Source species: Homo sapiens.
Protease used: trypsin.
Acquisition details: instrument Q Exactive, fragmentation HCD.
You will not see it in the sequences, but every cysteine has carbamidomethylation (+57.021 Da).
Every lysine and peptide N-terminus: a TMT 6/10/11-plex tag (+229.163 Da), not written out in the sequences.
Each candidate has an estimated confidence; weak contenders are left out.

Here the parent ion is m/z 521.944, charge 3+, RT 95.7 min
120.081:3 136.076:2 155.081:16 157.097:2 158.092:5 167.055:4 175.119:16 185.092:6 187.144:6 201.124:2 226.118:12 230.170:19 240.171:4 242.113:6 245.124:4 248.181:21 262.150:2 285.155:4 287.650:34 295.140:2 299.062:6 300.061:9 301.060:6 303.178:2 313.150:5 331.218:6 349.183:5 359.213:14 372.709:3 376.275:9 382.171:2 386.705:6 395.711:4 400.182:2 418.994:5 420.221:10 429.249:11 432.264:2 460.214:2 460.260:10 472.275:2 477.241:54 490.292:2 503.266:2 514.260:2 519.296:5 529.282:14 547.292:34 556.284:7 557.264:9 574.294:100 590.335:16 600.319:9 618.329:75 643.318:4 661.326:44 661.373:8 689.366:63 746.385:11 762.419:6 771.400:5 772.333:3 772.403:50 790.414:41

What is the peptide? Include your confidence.
  ETSAATLSPGASSR (confidence 0.99)

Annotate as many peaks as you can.
155.081: PG internal
157.097: SP-CO internal
158.092: y(1)-NH3
175.119: y(1)
185.092: SP internal
201.124: LS internal
226.118: PGA internal
230.170: intact tag
242.113: SPG internal
245.124: y(2)-NH3
262.150: y(2)
287.650: y(6)++
313.150: SPGA internal
331.218: a(1)
349.183: y(3)
359.213: b(1)
400.182: PGASS internal
420.221: y(4)
432.264: a(2)
460.214: y(5)-NH3
460.260: b(2)
477.241: y(5)
519.296: a(3)
529.282: b(3)-H2O
547.292: b(3)
556.284: y(6)-H2O
557.264: y(6)-NH3
574.294: y(6)
590.335: a(4)
600.319: b(4)-H2O
618.329: b(4)
643.318: y(7)-H2O
661.326: y(7)
661.373: a(5)
689.366: b(5)
762.419: a(6)
772.403: b(6)-H2O
790.414: b(6)

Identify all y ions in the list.
y1, y2, y3, y4, y5, y6 and y7.